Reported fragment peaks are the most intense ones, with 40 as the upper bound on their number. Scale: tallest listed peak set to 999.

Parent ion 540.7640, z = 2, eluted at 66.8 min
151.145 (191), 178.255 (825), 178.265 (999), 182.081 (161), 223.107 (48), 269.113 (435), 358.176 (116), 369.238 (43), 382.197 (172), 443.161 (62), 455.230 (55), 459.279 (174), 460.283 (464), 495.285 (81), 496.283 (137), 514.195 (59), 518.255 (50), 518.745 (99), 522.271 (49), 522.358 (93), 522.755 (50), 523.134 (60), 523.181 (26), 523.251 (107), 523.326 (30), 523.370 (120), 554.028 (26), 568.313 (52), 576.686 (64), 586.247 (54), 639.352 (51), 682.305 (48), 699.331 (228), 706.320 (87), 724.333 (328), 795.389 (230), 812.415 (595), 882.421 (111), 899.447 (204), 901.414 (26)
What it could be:
1. DLNENLISY - 0.80
2. PSEGQSLISY - 0.15
Precursor neutral mass: 1079.513 Da
Labelled peaks (first sequence): 182.081 [y1] | 269.113 [y2] | 382.197 [y3] | 495.285 [y4] | 586.247 [b5] | 682.305 [b6-NH3] | 699.331 [b6] | 795.389 [b7-NH3] | 812.415 [b7] | 882.421 [b8-NH3] | 899.447 [b8]

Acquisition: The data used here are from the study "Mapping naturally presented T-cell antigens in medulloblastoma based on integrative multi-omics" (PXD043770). The sample is from Homo sapiens. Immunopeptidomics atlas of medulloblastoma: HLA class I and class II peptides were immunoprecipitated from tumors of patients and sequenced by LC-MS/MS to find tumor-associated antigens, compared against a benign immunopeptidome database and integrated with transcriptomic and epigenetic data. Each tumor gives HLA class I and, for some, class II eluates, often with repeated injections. Experimental condition: material: brain tumor tissue; clinical group: medulloblastoma; extract: HLA class I immunoprecipitation (W6/32). These are peptides measured without any protease digest. Acquisition: CID on Orbitrap Fusion Lumos.